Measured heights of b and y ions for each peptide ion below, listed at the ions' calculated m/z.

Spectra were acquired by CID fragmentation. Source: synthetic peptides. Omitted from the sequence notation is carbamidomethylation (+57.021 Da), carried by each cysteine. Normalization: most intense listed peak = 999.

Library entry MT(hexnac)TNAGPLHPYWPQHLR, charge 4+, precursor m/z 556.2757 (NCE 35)
500.933	20	y12^3
596.309	30	y15^3
673.859	999	y10^2
722.303	10	b5
750.897	20	y12^2
786.415	10	y13^2
893.960	30	y15^2

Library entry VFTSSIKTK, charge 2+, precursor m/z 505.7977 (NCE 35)
247.144	230	b2
248.160	60	y2
348.192	80	b3
376.255	40	y3
382.729	170	y7^2
456.263	300	y8^2
489.340	60	y4
576.372	100	y5
635.340	20	b6
663.404	230	y6
763.435	20	b7
764.451	999	y7
864.483	40	b8
911.520	50	y8

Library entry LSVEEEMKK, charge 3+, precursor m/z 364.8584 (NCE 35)
201.123	160	b2
203.628	20	y3^2
268.149	20	y4^2
275.208	10	y2
332.670	30	y5^2
397.192	90	y6^2
406.248	20	y3
429.234	20	b4
446.726	879	y7^2
490.242	999	y8^2
664.333	30	y5
793.376	30	y6

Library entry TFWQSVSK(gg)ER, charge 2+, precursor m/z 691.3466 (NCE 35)
249.123	60	b2
304.162	110	y2
435.203	120	b3
474.249	10	y7^2
546.299	230	y3
563.261	100	b4
567.289	839	y8^2
604.291	40	b9^2
633.331	999	y4
640.823	80	y9^2
650.293	100	b5
732.400	350	y5
749.362	80	b6
819.432	829	y6
836.394	50	b7
947.490	350	y7
1078.532	70	b8
1133.570	150	y8
1207.574	60	b9

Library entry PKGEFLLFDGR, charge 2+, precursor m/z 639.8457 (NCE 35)
226.155	140	b2
232.140	330	y2
283.176	20	b3
347.167	80	y3
393.231	70	b7^2
412.219	90	b4
434.240	30	y7^2
466.766	70	b8^2
494.236	230	y4
498.761	50	y8^2
524.279	90	b9^2
527.272	60	y9^2
552.790	50	b10^2
559.287	150	b5
591.319	539	y10^2
607.320	639	y5
672.372	200	b6
720.404	260	y6
785.456	250	b7
867.472	360	y7
932.524	110	b8
996.515	70	y8
1047.551	619	b9
1053.536	999	y9
1104.572	130	b10
1181.631	40	y10

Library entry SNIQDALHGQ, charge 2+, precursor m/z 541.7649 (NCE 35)
202.082	649	b2
204.098	70	y2
315.166	400	b3
341.157	490	y3
384.685	30	y7^2
440.220	20	b8^2
441.227	589	y8^2
443.225	160	b4
454.241	320	y4
468.730	70	b9^2
498.249	50	y9^2
525.278	390	y5
558.252	80	b5
629.289	90	b6
640.305	999	y6
742.373	190	b7
768.363	989	y7
879.432	130	b8
881.448	450	y8
936.453	100	b9

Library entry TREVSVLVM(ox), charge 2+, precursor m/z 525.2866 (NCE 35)
166.053	300	y1
265.122	370	y2
378.206	340	y3
387.199	20	b3
393.229	50	b7^2
442.764	90	b8^2
477.274	50	y4
486.267	120	b4
564.306	80	y5
573.299	50	b5
672.367	470	b6
785.452	589	b7
792.417	10	y7
884.520	999	b8

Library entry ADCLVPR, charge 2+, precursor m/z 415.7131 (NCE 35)
175.119	20	y1
187.071	70	b2
272.172	999	y2
322.681	919	y5^2
347.102	330	b3
371.240	529	y3
380.195	110	y6^2
460.186	200	b4
484.324	430	y4
559.254	569	b5
644.355	230	y5
656.307	20	b6

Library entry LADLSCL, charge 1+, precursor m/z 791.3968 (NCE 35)
292.133	210	y2
300.155	210	b3
379.165	380	y3
413.239	160	b4
492.249	140	y4
500.271	649	b5
607.276	360	y5
660.302	999	b6
678.313	70	y6